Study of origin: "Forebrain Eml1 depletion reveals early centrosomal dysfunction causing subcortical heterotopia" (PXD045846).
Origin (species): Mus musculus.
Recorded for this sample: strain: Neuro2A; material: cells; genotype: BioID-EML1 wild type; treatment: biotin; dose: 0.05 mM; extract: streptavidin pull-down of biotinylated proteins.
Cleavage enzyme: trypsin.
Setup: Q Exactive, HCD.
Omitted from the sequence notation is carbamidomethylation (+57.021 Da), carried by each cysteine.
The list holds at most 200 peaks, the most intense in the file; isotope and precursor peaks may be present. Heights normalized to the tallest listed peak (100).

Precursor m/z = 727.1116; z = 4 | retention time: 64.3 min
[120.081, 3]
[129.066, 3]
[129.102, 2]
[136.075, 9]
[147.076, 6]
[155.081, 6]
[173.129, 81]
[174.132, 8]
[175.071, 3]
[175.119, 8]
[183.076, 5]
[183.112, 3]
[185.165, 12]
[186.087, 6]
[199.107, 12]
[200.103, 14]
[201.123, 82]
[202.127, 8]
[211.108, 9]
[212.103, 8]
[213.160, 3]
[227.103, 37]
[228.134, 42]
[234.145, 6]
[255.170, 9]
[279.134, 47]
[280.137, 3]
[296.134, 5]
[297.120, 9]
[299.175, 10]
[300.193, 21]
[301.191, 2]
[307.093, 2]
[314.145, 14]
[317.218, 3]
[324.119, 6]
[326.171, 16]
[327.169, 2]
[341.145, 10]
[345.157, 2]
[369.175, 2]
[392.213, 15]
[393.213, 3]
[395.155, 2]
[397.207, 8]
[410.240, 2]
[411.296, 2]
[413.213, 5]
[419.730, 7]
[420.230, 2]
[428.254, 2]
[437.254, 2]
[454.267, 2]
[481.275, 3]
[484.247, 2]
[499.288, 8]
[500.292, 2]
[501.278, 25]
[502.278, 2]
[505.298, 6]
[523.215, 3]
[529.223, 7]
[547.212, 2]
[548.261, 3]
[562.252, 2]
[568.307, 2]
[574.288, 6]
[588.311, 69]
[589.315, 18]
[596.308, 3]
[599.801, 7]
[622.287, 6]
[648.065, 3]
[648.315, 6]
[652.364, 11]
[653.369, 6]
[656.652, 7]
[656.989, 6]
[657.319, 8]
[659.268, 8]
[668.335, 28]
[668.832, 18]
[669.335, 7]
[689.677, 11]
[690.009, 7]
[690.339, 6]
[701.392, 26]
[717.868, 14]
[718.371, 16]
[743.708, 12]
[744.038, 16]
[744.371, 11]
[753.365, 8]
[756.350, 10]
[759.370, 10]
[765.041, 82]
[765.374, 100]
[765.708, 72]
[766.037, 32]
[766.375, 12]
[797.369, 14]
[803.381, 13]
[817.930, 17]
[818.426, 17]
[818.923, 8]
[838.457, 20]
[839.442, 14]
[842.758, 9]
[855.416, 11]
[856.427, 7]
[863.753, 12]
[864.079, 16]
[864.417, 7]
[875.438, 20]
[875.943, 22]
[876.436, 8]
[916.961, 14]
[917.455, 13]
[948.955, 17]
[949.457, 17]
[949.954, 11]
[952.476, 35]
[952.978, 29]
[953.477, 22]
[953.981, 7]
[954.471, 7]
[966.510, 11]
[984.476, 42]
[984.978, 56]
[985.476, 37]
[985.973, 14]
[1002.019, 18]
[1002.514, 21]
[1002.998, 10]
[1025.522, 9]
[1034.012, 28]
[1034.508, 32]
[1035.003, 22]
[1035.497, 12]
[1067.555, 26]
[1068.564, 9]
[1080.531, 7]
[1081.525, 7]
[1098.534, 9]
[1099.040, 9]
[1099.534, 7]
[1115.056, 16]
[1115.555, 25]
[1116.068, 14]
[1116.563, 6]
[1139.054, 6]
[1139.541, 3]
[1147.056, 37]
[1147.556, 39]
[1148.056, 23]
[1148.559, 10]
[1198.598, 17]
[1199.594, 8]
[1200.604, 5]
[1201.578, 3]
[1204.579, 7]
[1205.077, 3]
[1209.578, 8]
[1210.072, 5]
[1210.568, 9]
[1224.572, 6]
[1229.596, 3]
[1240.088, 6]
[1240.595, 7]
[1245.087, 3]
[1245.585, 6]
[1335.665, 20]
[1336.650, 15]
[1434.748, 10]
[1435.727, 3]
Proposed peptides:
* SLVQANPEVAM(ox)DSIVHMTQHISPTQR, probability 0.99
Elemental formula: C122H201N37O41S2
Calculated monoisotopic mass: 2904.4222 Da
Mass error: -1.7 ppm
Bonds covered: 21 of 25
Species: Mus musculus
Peak identities:
y20(3+) iso1	765.374
y20(3+)	765.041
b2	201.123
a2	173.129
y20(3+) iso2	765.708
y5	588.311
y17(2+) iso1	984.978
int VQ	228.134
y17(2+)	984.476
y20(2+) iso1	1147.556
y17(2+) iso2	985.476
y20(2+)	1147.056
int PE	227.103
y17-64(2+)	952.476
y18(2+) iso1	1034.508
y20(3+) iso3	766.037
y17-64(2+) iso1	952.978
y18(2+)	1034.012
y11(2+)	668.335
y9	1067.555
y6	701.392
y20-64(2+) iso1	1115.555
y4	501.278
y20(2+) iso2	1148.056
y17-64(2+) iso2	953.477
y15(2+) iso1	875.943
y18(2+) iso2	1035.003
b3	300.193
y11	1335.665
y7	838.457
y15(2+)	875.438
y11(2+) iso1	668.832
y5 iso1	589.315
y16(2+)	948.955
y16(2+) iso1	949.457
y14(2+)	817.930
y14(2+) iso1	818.426
y10	1198.598
y12(2+) iso1	718.371
y20-64(2+)	1115.056
int PEV	326.171
int QA	200.103
y17(2+) iso3	985.973
int QAN	314.145
y16-64(2+)	916.961
y12(2+)	717.868
y16-64(2+) iso1	917.455
int LV-28	185.165
int PT	199.107
y18(2+) iso3	1035.497
y18(3+)	689.677
y8	966.510
y16(2+) iso2	949.954
y20(2+) iso3	1148.559
y12	1434.748
int NPE	341.145
y19(2+) iso1	1099.040
y19(2+)	1098.534
y9 iso1	1068.564
int NP	212.103
y14(2+) iso2	818.923
a2 iso1	174.132
int PEVA	397.207
b5	499.288
y10 iso1	1199.594
y17(3+) iso2	657.319
b2 iso1	202.127
y1	175.119
int PEVAM(ox)D	659.268
y18(3+) iso1	690.009
y10(2+)	599.801
y19(2+) iso2	1099.534
y17(3+)	656.652
y17-64(2+) iso3	953.981
y11(2+) iso2	669.335
y7(2+)	419.730
y18(3+) iso2	690.339
int AN	186.087
y17(3+) iso1	656.989
y10 iso2	1200.604
int VQAN	413.213
b6-17	596.308
b5-18	481.275
int LV	213.160
b2-18	183.112
b11-17	1139.541
b5 iso1	500.292
b4	428.254
y4 iso1	502.278
int SIVH	437.254
y7(2+) iso1	420.230
y4-17	484.247
int PTQ	327.169
b4-18	410.240